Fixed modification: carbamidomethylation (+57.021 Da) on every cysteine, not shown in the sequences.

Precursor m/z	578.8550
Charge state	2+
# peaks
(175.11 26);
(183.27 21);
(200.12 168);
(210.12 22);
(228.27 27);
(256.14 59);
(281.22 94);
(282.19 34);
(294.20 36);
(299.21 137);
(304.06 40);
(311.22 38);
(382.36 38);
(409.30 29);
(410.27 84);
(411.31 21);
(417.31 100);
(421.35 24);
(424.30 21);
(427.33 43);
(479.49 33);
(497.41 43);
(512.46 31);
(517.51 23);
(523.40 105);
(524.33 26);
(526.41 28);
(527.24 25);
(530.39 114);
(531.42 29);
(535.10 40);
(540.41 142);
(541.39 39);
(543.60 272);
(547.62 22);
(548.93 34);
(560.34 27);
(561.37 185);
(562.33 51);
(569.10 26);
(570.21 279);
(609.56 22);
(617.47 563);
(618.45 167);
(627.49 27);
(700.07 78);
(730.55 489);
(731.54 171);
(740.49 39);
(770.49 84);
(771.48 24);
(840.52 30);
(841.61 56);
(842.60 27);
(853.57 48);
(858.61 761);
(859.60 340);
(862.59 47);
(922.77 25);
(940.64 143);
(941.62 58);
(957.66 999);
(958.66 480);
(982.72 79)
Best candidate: AKVQLSLLER (99%)
PTMs: none
Molecular formula: C51H93N15O15
Share of listed intensity explained: 84%
Bonds covered: 9 of 9
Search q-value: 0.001
Protein match: Monofunctional C1-tetrahydrofolate synthase, mitochondrial (Mthfd1l, Q3V3R1)
Species: Mus musculus
Stretches of unproven order: none
Interpreted peaks:
  957.66 y8
  858.61 y7
  617.47 y5
  730.55 y6
  958.66 y8 13C
  859.60 y7 13C
  570.21 prec-H2O++
  543.60 y9++
  731.54 y6 13C
  200.12 b2
  618.45 y5 13C
  940.64 y8-NH3
  540.41 b5
  299.21 b3
  530.39 y4
  523.40 b5-NH3
  417.31 y3
  281.22 b3-H2O
  410.27 b4-NH3
  982.72 b9
  941.62 y8-NH3 13C
  841.61 y7-NH3
  853.57 b8
  427.33 b4
  740.49 b7
  541.39 b5 13C
  840.52 y7-H2O
  531.42 y4 13C
  409.30 b4-H2O
  627.49 b6
  842.60 y7-NH3 13C
  524.33 b5-NH3 13C
  175.11 y1
  183.27 b2-NH3
  411.31 b4-NH3 13C

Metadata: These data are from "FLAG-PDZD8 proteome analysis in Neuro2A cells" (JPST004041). Source species: Mus musculus. The sample: strain: Neuro2A; material: cells; extract: anti-FLAG immunoprecipitate, SDS-PAGE. The digestion used trypsin. Spectrometer: LTQ Orbitrap. MS2 resolution: low (0.5 m/z tolerance).